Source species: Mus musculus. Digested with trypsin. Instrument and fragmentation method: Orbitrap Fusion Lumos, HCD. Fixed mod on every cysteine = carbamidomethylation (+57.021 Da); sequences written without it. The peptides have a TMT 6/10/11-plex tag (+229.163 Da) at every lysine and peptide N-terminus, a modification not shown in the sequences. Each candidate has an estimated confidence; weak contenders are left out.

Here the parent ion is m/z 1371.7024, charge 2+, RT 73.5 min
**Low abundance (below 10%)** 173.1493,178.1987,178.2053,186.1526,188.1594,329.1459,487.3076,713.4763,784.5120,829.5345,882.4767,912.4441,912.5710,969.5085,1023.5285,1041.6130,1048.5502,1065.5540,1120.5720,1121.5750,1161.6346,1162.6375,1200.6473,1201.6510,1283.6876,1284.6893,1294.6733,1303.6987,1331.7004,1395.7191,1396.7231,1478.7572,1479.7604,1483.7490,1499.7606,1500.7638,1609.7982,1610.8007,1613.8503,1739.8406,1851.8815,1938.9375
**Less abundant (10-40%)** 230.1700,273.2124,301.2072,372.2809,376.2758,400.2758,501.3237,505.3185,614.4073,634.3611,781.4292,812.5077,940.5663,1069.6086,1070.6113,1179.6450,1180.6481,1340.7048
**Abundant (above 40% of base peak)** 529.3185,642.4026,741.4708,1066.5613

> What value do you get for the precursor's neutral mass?
Taking the proton mass 1.00728 off the m/z and then multiplying by 2 gives 2741.390 Da.

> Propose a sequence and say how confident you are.
AVEIVAQEMM[+15.9949]TDLPSTFEEK, 95%

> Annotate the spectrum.
230.1700 (cleaved tag); 273.2124 (a1); 301.2072 (b1); 329.1459 (int. AQE); 372.2809 (a2); 376.2758 (y1); 400.2758 (b2); 487.3076 (y2-H2O); 501.3237 (a3); 505.3185 (y2); 529.3185 (b3); 614.4073 (a4); 634.3611 (y3); 642.4026 (b4); 713.4763 (a5); 741.4708 (b5); 781.4292 (y4); 784.5120 (a6); 812.5077 (b6); 882.4767 (y5); 912.5710 (a7); 940.5663 (b7); 969.5085 (y6); 1041.6130 (a8); 1048.5502 (y7-H2O); 1066.5613 (y7); 1069.6086 (b8); 1070.6113 (b8 isotope); 1161.6346 (y8-H2O); 1162.6375 (y8-H2O isotope); 1179.6450 (y8); 1180.6481 (y8 isotope); 1200.6473 (b9); 1201.6510 (b9 isotope); 1283.6876 (b10-CH4SO); 1294.6733 (y9); 1395.7191 (y10); 1396.7231 (y10 isotope); 1478.7572 (y11-CH4SO); 1479.7604 (y11-CH4SO isotope); 1499.7606 (b12-CH4SO); 1609.7982 (y12-CH4SO); 1610.8007 (y12-CH4SO isotope)

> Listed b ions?
b1, b2, b3, b4, b5, b6, b7, b8 and b9.